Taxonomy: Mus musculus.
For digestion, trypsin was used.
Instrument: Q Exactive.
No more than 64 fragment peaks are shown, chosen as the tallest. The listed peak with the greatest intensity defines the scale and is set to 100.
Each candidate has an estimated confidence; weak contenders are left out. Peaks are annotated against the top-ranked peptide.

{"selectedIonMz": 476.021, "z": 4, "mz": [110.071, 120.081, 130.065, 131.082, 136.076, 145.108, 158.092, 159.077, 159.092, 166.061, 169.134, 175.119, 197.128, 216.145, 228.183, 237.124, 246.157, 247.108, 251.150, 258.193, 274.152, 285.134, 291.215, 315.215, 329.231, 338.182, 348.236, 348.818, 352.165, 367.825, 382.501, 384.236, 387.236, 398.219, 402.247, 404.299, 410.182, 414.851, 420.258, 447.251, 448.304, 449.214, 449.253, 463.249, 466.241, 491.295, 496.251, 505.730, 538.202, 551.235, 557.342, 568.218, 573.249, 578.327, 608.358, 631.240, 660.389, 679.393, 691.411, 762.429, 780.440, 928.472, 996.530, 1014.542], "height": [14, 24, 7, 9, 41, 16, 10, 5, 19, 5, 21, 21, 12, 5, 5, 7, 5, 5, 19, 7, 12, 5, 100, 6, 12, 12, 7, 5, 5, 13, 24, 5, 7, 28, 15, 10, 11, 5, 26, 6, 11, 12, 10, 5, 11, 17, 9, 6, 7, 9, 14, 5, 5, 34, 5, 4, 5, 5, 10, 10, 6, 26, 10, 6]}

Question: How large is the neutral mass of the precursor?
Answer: With 1.00728 as the proton mass, (m/z − 1.00728) × 4 = 1900.055 Da.

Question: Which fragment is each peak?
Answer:
110.071  imm(H)
120.081  imm(F)
131.082  int. SA-CO
136.076  imm(Y)
145.108  tag ion
159.077  int. SA
169.134  int. PV-CO
197.128  int. PV
251.150  b_2
285.134  int. HF
291.215  y_1
398.219  b_3
402.247  y_2-H2O
420.258  y_2
463.249  b_8-H2O++
491.295  y_3
578.327  y_4
608.358  b_5
679.393  b_6
691.411  y_5
762.429  b_7-H2O
780.440  b_7
996.530  b_9-H2O
1014.542  b_9

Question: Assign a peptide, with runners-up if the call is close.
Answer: IHFPLATYAPVISAEK[iTRAQ4plex]
Match confidence: 99%

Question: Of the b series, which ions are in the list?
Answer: b2, b3, b5, b6, b7 and b9.

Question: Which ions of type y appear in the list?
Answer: y1, y2, y3, y4 and y5.